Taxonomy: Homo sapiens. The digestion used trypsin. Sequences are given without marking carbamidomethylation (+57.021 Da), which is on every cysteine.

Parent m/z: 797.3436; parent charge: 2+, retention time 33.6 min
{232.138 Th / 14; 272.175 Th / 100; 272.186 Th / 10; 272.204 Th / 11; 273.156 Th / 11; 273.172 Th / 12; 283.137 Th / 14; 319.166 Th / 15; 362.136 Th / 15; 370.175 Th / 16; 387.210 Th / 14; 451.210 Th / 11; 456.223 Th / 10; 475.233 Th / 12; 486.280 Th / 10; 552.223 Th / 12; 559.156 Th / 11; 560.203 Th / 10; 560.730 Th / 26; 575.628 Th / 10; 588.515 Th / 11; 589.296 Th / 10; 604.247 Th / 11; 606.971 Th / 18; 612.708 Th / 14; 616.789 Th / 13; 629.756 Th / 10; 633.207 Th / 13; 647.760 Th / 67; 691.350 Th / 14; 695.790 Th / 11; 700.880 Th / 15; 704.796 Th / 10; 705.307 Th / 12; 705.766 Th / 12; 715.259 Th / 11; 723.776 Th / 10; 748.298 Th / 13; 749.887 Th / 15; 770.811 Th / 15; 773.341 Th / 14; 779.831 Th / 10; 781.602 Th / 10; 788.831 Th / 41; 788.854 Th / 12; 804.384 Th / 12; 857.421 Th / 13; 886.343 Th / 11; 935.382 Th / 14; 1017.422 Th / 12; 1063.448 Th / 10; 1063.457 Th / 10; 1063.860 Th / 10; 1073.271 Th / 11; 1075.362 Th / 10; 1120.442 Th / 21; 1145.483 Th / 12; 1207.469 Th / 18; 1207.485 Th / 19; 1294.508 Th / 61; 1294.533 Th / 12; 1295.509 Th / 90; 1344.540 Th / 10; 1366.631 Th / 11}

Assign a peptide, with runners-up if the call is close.
WISSGEY[Phospho]IQMSGR, probability 98%

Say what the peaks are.
y2 +GR (232.138), y6 (691.350), y8 +EY[Phospho] (1063.448), y9 +G (1120.442), y9^2 (560.730), y10 +S (1207.485), y10^2 (604.247), y11 +S (1294.508), y11^2 (647.760), b3 +WIS (387.210), y9-NH3^2 (552.223), y12-NH3^2 (695.790), b4-H2O (456.223), b11-H2O (1344.540), a2 (272.175), prec-NH3^2 (788.831), y11 13C (1295.509)